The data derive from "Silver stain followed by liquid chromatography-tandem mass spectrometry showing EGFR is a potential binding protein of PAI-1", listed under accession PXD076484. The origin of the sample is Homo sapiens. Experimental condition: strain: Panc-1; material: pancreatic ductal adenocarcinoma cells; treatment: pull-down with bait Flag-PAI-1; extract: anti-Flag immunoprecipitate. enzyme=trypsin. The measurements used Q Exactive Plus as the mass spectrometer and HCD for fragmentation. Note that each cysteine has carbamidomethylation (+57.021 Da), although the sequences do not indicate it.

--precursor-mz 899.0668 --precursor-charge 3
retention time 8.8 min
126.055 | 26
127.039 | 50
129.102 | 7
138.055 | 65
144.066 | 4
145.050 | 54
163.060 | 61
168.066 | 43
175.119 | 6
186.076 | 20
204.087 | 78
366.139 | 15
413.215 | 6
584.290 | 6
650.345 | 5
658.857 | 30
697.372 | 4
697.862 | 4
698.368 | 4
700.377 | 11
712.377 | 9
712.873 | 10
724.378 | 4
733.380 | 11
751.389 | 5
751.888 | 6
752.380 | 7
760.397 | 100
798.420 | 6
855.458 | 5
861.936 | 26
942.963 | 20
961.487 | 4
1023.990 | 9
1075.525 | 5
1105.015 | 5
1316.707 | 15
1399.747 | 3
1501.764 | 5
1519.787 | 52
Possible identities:
#1 KLN[Glycan:HexNAc2Hex6]YTLSQGHR, 90%
Modified residues: an N-glycan of composition HexNAc2Hex6 on N3 | Formula: C109H179N21O57 | Monoisotopic mass: 2694.1754 Da | Error: +1.2 ppm | Intensity explained: 64% | Source protein: Aminopeptidase N (ANPEP, P15144) | Residues: 126-136 | Taxon: Homo sapiens | Order not fixed by the main ion series: K1-L2, S7-H10
Annotated peaks:
Y1^2+ 760.40
HexNAc oxonium 204.09
HexNAc fragment oxonium 138.06
Y1 1519.79
HexNAc-2H2O oxonium 168.07
Y0^2+ 658.86
Y2^2+ 861.94
Y3^2+ 942.96
HexNAc-H2O oxonium 186.08
HexHexNAc oxonium 366.14
Y0 1316.71
Y4^2+ 1023.99
y5 584.29
y7 798.42
y1 175.12
Y5^2+ 1105.02
y9 1075.53
HexNAc fragment oxonium 144.07
y8 961.49
y6 697.37